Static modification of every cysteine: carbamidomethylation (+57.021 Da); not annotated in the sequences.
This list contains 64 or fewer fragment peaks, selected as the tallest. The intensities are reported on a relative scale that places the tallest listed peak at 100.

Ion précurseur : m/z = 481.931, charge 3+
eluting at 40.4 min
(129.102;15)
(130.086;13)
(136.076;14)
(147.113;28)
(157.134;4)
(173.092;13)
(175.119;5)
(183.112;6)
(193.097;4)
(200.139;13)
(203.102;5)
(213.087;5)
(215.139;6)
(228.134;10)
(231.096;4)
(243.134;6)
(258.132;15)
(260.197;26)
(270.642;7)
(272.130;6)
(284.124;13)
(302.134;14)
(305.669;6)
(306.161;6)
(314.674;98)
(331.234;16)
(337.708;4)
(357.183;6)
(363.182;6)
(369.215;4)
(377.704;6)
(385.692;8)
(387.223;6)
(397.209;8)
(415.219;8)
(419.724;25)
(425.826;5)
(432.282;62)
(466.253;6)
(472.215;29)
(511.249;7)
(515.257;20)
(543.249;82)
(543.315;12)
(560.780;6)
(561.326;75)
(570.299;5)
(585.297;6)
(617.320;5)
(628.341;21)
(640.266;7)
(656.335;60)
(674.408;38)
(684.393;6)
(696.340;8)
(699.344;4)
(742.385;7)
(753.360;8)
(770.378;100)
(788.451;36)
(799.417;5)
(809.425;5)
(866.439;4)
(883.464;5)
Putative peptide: AERDALNIETAIK (0.99)
Modifications: none | Theoretical neutral mass: 1442.7729 Da | Bonds covered: 9 of 12 | Observed mass: 1442.771 Da
Fragment ions: 147.113 y1 | 260.197 y2 | 331.234 y3 | 432.282 y4 | 561.326 y5 | 674.408 y6 | 337.708 y6^2 | 788.451 y7 | 472.215 b4 | 543.249 b5 | 272.130 b5^2 | 656.335 b6 | 770.378 b7 | 385.692 b7^2 | 883.464 b8 | 129.102 y1-18 | 130.086 y1-17 | 543.315 y5-18 | 866.439 b8-17 | 173.092 a2 | 515.257 a5 | 628.341 a6 | 742.385 a7 | 200.139 int(LN-28) | 203.102 int(ET-28) | 213.087 int(ET-18) | 215.139 int(IE-28) | 228.134 int(LN) | 231.096 int(ET) | 243.134 int(IE) | 284.124 int(ETA-18) | 302.134 int(ETA) | 415.219 int(IETA)

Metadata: Taxonomy: Homo sapiens. Fragmentation: HCD.